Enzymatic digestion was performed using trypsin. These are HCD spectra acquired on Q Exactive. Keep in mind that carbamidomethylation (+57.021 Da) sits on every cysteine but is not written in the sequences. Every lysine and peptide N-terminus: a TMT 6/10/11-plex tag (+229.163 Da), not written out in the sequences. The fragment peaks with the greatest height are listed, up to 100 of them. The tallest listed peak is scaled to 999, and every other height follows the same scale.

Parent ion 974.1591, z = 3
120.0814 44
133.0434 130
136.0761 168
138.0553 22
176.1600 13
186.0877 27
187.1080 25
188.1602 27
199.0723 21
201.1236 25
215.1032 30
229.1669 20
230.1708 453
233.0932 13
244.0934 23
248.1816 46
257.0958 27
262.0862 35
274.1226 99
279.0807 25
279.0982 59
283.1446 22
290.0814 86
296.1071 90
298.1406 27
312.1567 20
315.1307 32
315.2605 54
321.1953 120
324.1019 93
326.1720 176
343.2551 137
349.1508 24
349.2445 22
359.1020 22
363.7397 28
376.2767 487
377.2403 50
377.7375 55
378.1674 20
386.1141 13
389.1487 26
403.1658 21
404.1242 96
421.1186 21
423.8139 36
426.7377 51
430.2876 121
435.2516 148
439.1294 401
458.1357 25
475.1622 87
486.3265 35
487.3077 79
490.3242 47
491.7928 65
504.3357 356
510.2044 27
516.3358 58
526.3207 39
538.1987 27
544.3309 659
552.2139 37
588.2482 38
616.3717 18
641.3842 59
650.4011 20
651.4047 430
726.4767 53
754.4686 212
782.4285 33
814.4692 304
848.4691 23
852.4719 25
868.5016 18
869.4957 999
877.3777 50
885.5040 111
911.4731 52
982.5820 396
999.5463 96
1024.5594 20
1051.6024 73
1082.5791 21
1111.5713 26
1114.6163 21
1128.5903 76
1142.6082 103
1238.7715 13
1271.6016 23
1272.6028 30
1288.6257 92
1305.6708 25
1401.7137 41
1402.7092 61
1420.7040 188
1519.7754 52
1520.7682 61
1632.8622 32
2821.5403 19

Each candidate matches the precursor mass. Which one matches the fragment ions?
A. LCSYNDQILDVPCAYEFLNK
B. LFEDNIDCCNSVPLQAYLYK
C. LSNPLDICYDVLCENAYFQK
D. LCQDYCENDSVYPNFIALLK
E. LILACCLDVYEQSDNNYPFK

C = LSNPLDICYDVLCENAYFQK. Matched b and y ion counts: 3 for A, 3 for B, 21 for C, 2 for D and 2 for E.

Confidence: almost certain, 99%
Marked peaks: 869.4957: b6 | 544.3309: b3 | 376.2767: y1 | 230.1708: intact tag | 651.4047: y3 | 439.1294: internal CYD | 982.5820: b7 | 504.3357: y2 | 814.4692: y4 | 754.4686: b5 | 1420.7040: b10 | 326.1720: internal PLD | 136.0761: Y immonium | 343.2551: b1 | 133.0434: C(cam) immonium | 430.2876: b2 | 885.5040: y5 | 1142.6082: b8 | 274.1226: internal IC | 404.1242: internal CEN | 999.5463: y6 | 324.1019: internal CY | 1288.6257: y8 | 296.1071: internal CY-CO | 475.1622: internal CENA | 290.0814: internal CE | 487.3077: y2-NH3 | 1128.5903: y7 | 1402.7092: y9 isotope | 1520.7682: b11 isotope | 279.0982: internal YD | 641.3842: b4 | 516.3358: a3 | 315.2605: a1 | 726.4767: a5 | 1519.7754: b11 | 120.0814: F immonium | 1401.7137: y9 | 526.3207: b3-H2O | 552.2139: internal DICY | 262.0862: internal CE-CO | 486.3265: y2-H2O | 315.1307: internal ENA | 1632.8622: b12 | 215.1032: internal DV | 1272.6028: y8-NH3 isotope | 186.0877: internal NA | 538.1987: internal CYDV | 1111.5713: y7-NH3 | 389.1487: internal DIC | 1305.6708: b9 | 187.1080: internal DV-CO | 852.4719: b6-NH3 | 349.1508: internal NAY | 1271.6016: y8-NH3 | 244.0934: internal EN | 1114.6163: a8 | 403.1658: internal LCE | 378.1674: internal YDV | 386.1141: internal CEN-H2O